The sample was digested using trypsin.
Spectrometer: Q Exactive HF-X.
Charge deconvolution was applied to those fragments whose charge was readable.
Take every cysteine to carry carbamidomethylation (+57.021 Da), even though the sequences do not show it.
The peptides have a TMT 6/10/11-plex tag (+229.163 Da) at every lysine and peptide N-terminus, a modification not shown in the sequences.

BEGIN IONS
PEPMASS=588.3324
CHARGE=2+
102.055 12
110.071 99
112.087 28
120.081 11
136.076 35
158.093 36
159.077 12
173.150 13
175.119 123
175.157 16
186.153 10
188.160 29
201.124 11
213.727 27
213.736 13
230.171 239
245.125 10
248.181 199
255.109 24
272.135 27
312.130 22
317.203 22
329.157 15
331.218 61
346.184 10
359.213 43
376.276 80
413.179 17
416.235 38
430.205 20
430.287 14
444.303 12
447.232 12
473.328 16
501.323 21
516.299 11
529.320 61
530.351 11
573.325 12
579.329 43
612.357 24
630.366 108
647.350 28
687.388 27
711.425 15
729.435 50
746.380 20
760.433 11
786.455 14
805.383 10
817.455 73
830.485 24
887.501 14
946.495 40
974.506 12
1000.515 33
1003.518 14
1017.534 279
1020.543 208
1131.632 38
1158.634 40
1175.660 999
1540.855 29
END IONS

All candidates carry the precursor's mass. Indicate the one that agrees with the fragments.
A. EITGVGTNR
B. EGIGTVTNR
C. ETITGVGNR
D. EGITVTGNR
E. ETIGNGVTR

Answer: D, EGITVTGNR. Series b and y, matched ions: 8 for A, 10 for B, 6 for C, 13 for D and 4 for E.

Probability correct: 99%
Fragment assignments: 175.119 [y1] | 346.184 [y3] | 447.232 [y4] | 647.350 [y6] | 760.433 [y7] | 817.455 [y8] | 359.213 [b1] | 416.235 [b2] | 529.320 [b3] | 630.366 [b4] | 729.435 [b5] | 830.485 [b6] | 887.501 [b7] | 158.093 [y1-NH3] | 272.135 [y2-NH3] | 329.157 [y3-NH3] | 430.205 [y4-NH3] | 612.357 [b4-H2O] | 711.425 [b5-H2O] | 331.218 [a1] | 501.323 [a3] | 579.329 [precursor-H2O^2+] | 1175.660 [precursor] | 102.055 [imm E] | 112.087 [imm R-NH3] | 230.171 [tag ion]